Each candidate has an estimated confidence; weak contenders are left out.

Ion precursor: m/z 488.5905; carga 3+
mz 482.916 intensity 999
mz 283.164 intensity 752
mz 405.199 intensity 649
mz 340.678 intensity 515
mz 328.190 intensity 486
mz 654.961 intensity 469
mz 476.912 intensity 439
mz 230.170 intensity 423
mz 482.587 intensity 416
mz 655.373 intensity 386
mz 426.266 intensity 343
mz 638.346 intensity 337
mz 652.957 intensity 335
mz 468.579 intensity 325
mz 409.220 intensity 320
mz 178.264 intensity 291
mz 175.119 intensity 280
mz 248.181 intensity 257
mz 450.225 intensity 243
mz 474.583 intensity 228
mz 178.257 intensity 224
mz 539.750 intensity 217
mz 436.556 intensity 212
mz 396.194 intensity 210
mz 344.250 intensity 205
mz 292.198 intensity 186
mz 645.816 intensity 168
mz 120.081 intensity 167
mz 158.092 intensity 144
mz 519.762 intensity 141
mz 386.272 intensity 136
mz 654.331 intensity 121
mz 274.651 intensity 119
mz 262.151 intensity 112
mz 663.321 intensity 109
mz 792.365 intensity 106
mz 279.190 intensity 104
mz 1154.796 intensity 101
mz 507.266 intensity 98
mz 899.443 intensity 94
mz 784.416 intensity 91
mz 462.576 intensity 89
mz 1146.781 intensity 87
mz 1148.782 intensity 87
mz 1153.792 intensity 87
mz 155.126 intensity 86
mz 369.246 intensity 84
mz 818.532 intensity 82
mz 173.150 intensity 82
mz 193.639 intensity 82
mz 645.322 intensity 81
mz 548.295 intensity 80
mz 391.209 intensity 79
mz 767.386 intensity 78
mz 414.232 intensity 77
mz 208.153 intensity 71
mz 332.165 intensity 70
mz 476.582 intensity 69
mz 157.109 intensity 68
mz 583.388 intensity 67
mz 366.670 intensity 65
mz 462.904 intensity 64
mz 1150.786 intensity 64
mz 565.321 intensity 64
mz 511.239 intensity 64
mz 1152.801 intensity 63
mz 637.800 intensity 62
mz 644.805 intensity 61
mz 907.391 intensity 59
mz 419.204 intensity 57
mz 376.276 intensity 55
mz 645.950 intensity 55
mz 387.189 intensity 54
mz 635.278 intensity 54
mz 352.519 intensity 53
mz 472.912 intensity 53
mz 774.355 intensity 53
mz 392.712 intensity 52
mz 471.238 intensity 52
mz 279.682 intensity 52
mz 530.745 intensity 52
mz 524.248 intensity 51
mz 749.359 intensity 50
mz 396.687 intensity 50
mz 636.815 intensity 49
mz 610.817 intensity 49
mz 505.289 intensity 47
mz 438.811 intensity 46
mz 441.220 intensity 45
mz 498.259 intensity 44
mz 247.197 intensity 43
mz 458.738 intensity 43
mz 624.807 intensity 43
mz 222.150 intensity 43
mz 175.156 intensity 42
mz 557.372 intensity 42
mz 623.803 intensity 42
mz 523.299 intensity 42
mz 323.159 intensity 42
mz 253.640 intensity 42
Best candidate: (tmt)-RGPDEDRFSR (0.99)
Theoretical neutral mass: 1462.7480 Da
Explained intensity: 59%
Protein: Eukaryotic translation initiation factor 3 subunit A (EIF3A, A0A061IEX0)
Taxon: Cricetulus griseus
Labelled peaks: 120.08 imm(F), 157.11 y1-H2O+, 158.09 y1-NH3+, 175.12 y1+, 193.64 b1++, 222.15 b2++, 230.17 intact tag, 262.15 y2+, 274.65 y4-NH3++, 283.16 y4++, 328.19 b4++, 332.17 y5-NH3++, 340.68 y5++, 386.27 b1+, 391.21 y3-H2O+, 392.71 b5++, 396.19 y6-H2O++, 396.69 y6-NH3++, 405.20 y6++, 409.22 y3+, 419.20 int DRF, 426.27 b2-NH3+, 441.22 b6-H2O++, 450.23 b6++, 482.59 precursor-H2O+++, 482.92 precursor-NH3+++, 511.24 y8++, 519.76 b7-NH3++, 530.75 y9-H2O++, 539.75 y9++, 548.30 y4-NH3+, 565.32 y4+, 636.82 b9-NH3++, 638.35 b4-NH3+, 645.32 b9++, 655.37 b4+, 663.32 y5-NH3+, 767.39 b5-NH3+, 784.42 b5+, 792.37 y6-NH3+, 899.44 b6+, 907.39 y7-NH3+

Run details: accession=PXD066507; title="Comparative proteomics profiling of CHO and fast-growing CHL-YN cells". Sampled organism(s): Cricetulus griseus. Sample conditions: tmt channels: CHO-K1-IgG cells, CHL-YN-IgG cells, lung tissue (triplicates); fraction: 23. The proteins had been digested by trypsin. Note that the data were acquired on Orbitrap Fusion Lumos with HCD fragmentation.